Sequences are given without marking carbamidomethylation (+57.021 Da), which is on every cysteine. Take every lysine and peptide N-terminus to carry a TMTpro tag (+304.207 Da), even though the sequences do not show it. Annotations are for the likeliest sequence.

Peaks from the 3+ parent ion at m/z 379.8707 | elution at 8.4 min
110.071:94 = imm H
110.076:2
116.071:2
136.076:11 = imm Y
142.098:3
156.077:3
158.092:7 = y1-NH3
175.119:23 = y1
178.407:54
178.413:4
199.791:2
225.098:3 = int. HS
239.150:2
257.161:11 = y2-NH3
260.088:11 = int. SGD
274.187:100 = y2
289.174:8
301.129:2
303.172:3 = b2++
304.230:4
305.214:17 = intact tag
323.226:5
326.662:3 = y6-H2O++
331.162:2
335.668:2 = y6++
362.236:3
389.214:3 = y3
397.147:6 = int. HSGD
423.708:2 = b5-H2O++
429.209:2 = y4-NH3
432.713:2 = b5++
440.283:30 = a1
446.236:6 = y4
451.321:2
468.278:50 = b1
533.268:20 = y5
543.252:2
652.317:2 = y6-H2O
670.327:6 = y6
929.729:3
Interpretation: YHSGDVR
Confidence: 99%
Modifications: only the fixed ones | Formula: C43[13C]7H77N13[15N]2O15 | Backbone bonds with an ion: 6 of 6 | Protein match: Prostaglandin F2 receptor negative regulator (PTGFRN, Q9P2B2) | Residues: 215-221 | Observed mass: 1136.590 Da | Residues whose order the peaks leave open: none

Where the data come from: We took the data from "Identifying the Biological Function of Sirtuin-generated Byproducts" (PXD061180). This one is from Homo sapiens. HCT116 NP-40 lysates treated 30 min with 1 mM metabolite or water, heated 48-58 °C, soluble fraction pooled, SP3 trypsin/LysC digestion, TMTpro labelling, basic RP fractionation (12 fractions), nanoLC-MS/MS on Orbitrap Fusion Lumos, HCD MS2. Recorded for this sample: strain: HCT116; material: cell lysate; extract: soluble fraction after 48-58 °C heat gradient; multiplexed treatments: water control, O-acetyl-ADP-ribose, ADP-ribose, nicotinamide, NAD, AMP (1 mM each). Digested with trypsin. Measured on Orbitrap Fusion Lumos (HCD).